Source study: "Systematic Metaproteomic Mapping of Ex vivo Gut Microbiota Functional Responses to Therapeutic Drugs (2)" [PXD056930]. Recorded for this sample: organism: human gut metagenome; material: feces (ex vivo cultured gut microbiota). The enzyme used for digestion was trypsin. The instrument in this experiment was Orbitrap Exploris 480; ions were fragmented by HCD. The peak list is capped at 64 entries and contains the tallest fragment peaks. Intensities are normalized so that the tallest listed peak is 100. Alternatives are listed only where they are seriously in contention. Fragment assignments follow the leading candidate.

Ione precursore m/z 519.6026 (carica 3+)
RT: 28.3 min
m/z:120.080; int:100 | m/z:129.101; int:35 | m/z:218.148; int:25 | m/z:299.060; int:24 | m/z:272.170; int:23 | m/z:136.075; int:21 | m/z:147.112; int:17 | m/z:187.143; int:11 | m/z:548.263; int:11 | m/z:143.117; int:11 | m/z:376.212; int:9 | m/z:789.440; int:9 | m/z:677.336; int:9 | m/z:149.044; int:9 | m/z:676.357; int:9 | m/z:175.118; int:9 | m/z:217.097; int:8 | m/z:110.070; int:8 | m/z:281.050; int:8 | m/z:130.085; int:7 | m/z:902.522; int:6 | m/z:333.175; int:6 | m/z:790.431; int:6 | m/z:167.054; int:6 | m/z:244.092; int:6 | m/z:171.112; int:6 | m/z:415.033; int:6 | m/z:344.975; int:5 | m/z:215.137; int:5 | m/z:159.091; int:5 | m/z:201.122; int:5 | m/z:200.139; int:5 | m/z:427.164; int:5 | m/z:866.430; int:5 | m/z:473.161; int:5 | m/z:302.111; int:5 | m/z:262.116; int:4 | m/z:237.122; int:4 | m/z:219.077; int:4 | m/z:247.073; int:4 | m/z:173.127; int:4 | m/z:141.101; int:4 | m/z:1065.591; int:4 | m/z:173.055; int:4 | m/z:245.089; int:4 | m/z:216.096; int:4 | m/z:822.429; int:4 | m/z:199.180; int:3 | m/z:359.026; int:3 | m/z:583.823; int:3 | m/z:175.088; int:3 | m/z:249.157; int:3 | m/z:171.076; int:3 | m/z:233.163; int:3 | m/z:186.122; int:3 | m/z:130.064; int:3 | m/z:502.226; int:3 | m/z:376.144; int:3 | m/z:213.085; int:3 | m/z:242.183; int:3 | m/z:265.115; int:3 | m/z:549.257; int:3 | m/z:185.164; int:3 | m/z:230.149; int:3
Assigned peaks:
120.080  Imm-F
129.101  y(1)-H2O
130.085  y(1)-NH3
136.075  Imm-Y
147.112  y(1)
230.149  y(2)-H2O
237.122  y(5)-H2O++
244.092  int(GDA)
245.089  b(2)-NH3
262.116  b(2)
376.212  y(4)
548.263  y(6)
583.823  y(11)++
676.357  y(7)
789.440  y(8)
902.522  y(9)
1065.591  y(10)
Assignment: FNETYLLKGDAGTK
Chance of being right: 99%
Modifications: none
Formula: C70H109N17O23
Error: -1.4 ppm
Matched intensity: 47%
Backbone bonds with an ion: 9 of 13
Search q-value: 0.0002